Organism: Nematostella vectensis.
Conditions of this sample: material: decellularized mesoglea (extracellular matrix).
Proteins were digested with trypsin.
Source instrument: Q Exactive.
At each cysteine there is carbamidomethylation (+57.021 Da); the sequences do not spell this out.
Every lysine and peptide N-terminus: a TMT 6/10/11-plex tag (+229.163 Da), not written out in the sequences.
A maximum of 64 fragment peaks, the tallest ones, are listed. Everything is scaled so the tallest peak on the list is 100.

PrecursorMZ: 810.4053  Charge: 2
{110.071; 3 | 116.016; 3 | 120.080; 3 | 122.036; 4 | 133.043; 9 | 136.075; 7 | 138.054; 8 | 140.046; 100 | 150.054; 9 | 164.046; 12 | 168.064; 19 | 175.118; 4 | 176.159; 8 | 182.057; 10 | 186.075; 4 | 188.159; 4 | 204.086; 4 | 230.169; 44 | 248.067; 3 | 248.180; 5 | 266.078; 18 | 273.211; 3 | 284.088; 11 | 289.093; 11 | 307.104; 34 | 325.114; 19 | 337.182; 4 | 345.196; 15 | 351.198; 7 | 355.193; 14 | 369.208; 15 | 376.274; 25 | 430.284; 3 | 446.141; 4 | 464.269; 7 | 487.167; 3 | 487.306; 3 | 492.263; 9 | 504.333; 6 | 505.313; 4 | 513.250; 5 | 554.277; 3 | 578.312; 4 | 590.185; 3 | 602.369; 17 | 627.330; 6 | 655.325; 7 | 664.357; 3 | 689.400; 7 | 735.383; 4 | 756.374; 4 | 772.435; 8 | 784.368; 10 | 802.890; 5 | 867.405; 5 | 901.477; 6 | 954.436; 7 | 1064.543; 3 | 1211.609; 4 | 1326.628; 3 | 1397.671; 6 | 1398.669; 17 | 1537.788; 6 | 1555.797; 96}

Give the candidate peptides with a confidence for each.
DFYEM(ox)SPEK
Reliability: near certain
Alternatives: none close

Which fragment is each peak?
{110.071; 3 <?> | 116.016; 3 <?> | 120.080; 3 <imm(F)> | 122.036; 4 <?> | 133.043; 9 <?> | 136.075; 7 <imm(Y)> | 138.054; 8 <?> | 140.046; 100 <?> | 150.054; 9 <?> | 164.046; 12 <?> | 168.064; 19 <?> | 175.118; 4 <?> | 176.159; 8 <?> | 182.057; 10 <?> | 186.075; 4 <?> | 188.159; 4 <?> | 204.086; 4 <?> | 230.169; 44 <intact tag> | 248.067; 3 <?> | 248.180; 5 <?> | 266.078; 18 <?> | 273.211; 3 <?> | 284.088; 11 <?> | 289.093; 11 <?> | 307.104; 34 <?> | 325.114; 19 <?> | 337.182; 4 <?> | 345.196; 15 <b1> | 351.198; 7 <?> | 355.193; 14 <?> | 369.208; 15 <?> | 376.274; 25 <y1> | 430.284; 3 <?> | 446.141; 4 <?> | 464.269; 7 <a2> | 487.167; 3 <?> | 487.306; 3 <y2-H2O> | 492.263; 9 <b2> | 504.333; 6 <?> | 505.313; 4 <y2> | 513.250; 5 <?> | 554.277; 3 <?> | 578.312; 4 <?> | 590.185; 3 <?> | 602.369; 17 <y3> | 627.330; 6 <a3> | 655.325; 7 <b3> | 664.357; 3 <?> | 689.400; 7 <y4> | 735.383; 4 <?> | 756.374; 4 <a4> | 772.435; 8 <y5-CH4SO> | 784.368; 10 <b4> | 802.890; 5 <?> | 867.405; 5 <b5-CH4SO> | 901.477; 6 <y6-CH4SO> | 954.436; 7 <b6-CH4SO> | 1064.543; 3 <y7-CH4SO> | 1211.609; 4 <y8-CH4SO> | 1326.628; 3 <?> | 1397.671; 6 <?> | 1398.669; 17 <?> | 1537.788; 6 <?> | 1555.797; 96 <?>}

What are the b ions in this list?
b1, b2, b3 and b4.

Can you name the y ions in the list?
y1, y2, y3 and y4.

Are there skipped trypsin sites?
No missed sites.

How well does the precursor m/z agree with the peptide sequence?
Theoretical m/z = 810.4050, thus error = +0.4 ppm.